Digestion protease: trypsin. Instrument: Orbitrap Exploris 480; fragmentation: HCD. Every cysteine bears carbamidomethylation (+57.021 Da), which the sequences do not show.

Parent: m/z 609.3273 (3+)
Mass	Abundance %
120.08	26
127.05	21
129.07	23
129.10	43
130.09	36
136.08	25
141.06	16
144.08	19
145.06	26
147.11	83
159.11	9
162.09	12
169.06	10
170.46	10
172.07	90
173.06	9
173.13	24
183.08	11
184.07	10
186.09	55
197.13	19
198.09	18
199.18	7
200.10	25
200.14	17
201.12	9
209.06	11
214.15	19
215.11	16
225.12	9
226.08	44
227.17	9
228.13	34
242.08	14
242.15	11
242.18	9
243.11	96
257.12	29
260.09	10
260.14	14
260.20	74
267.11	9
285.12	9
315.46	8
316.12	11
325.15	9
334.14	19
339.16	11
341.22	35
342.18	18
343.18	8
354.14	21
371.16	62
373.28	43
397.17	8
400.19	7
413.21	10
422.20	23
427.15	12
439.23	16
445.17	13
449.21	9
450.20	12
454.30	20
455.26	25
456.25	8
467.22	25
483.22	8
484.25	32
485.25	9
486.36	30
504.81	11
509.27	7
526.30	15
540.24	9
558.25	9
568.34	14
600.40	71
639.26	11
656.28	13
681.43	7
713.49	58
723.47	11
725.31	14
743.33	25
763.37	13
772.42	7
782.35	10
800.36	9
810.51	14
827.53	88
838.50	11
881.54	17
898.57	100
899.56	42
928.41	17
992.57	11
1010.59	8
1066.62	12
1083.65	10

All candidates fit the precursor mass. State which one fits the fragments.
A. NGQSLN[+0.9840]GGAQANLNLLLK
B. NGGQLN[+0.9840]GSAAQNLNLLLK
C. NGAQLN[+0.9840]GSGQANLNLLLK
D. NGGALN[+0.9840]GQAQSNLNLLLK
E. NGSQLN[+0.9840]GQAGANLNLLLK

The answer is C.

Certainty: probable, 95%
Fragment assignments:
y8	898.57
b3	243.11
b2	172.07
y7	827.53
y1	147.11
y2	260.20
y5	600.40
b4	371.16
y6	713.49
int. GQ	186.09
b3-NH3	226.08
y3	373.28
y1-H2O	129.10
y1-NH3	130.09
int. LNL	341.22
int. NL	228.13
y4	486.36
int. GAQ	257.12
int. GS	145.06
int. AQ	200.10
int. NLNL	455.26
b5-NH3	467.22
b8	743.33
int. GA	129.07
int. GS-H2O	127.05
b4-NH3	354.14
int. LNLL	454.30
int. QL-CO	214.15
a2	144.08
int. NLN	342.18
b10	928.41
int. NL-CO	200.14
y8-NH3	881.54
a3	215.11
y7-NH3	810.51
int. N[+0.9840]GS-H2O	242.08
b8-H2O	725.31
y10-NH3	1066.62
int. QL	242.15
y10	1083.65
int. N[+0.9840]GS	260.09
int. ANLN	413.21
int. LL	227.17
int. N[+0.9840]G	173.06
y2-H2O	242.18
int. LL-CO	199.18